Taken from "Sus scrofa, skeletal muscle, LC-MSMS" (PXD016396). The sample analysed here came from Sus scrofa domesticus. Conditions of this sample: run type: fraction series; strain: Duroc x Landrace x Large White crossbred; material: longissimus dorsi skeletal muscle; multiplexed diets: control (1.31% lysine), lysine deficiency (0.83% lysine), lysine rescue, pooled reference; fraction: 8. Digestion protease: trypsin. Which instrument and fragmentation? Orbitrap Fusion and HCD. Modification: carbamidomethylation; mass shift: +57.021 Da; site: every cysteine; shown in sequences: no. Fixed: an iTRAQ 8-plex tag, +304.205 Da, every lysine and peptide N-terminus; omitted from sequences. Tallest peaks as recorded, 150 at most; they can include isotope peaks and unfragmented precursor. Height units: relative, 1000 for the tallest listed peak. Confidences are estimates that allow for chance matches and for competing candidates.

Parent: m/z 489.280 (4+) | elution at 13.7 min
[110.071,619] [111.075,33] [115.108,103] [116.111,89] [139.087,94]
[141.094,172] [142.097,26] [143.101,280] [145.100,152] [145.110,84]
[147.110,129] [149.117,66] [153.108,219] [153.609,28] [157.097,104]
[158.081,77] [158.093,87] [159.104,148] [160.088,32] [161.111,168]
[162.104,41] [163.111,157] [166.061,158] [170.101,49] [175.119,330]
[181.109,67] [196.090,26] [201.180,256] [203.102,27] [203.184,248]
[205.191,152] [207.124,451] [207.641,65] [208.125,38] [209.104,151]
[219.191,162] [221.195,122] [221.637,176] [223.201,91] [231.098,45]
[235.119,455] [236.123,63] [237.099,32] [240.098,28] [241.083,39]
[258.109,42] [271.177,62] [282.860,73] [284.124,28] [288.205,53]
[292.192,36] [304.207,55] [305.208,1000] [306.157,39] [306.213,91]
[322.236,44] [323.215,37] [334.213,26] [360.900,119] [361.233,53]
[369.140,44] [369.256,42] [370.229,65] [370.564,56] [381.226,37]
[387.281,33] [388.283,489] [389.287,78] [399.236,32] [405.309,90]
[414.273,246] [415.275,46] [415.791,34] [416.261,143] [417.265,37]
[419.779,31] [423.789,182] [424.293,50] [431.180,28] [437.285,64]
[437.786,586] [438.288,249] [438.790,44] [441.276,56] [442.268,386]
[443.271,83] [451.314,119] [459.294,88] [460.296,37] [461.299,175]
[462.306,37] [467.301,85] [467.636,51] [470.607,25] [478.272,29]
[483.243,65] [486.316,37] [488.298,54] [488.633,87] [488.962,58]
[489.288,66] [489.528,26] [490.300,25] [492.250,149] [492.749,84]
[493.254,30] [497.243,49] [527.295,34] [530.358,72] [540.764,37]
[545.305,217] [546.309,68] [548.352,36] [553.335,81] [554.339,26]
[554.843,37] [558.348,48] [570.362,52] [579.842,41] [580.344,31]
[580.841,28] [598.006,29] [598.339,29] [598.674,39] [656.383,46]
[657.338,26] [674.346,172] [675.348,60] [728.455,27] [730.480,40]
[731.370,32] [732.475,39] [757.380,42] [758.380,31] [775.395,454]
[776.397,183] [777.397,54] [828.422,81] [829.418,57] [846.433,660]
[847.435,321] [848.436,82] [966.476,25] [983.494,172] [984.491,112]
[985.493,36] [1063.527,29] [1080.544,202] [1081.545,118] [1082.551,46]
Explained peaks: [(175.12, "y1 +R"), (288.21, "y2 +L"), (416.26, "y3 +Q"), (545.31, "y4 +E"), (674.35, "y5 +E"), (775.40, "y6 +T"), (846.43, "y7 +A"), (983.49, "y8 +H"), (492.25, "y8^2"), (1080.54, "y9 +P"), (442.27, "b1 +H"), (221.64, "b1^2"), (437.79, "b2^2 +K"), (292.19, "b2^3"), (486.32, "b3^2 +P"), (554.84, "b4^2 +H"), (370.23, "b4^3"), (470.61, "b7^3 +ATE"), (158.09, "y1-NH3"), (271.18, "y2-NH3"), (399.24, "y3-NH3"), (527.30, "y4-H2O"), (757.38, "y6-H2O"), (828.42, "y7-H2O"), (483.24, "y8-H2O^2"), (1063.53, "y9-NH3"), (414.27, "a1"), (306.16, "int(PHA)"), (431.18, "int(ATEE)"), (110.07, "immonium H"), (115.11, "reporter"), (116.11, "reporter"), (111.08, "immonium H+i"), (370.56, "b4^3+i"), (415.28, "a1+i"), (417.27, "y3+i"), (438.29, "b2^2+i"), (438.79, "b2^2+2i"), (443.27, "b1+i"), (492.75, "y8^2+i"), (493.25, "y8^2+2i"), (546.31, "y4+i"), (675.35, "y5+i"), (758.38, "y6-H2O+i"), (776.40, "y6+i"), (777.40, "y6+2i"), (829.42, "y7-H2O+i"), (847.44, "y7+i"), (848.44, "y7+2i"), (984.49, "y8+i"), (985.49, "y8+2i"), (1081.55, "y9+i"), (1082.55, "y9+2i")]
Leading candidate: HKPHATEEQLR - firm
Mods: only the fixed ones; Monoisotopic mass: 1953.1006 Da; Intensity explained: 44%; Stretches of unproven order: none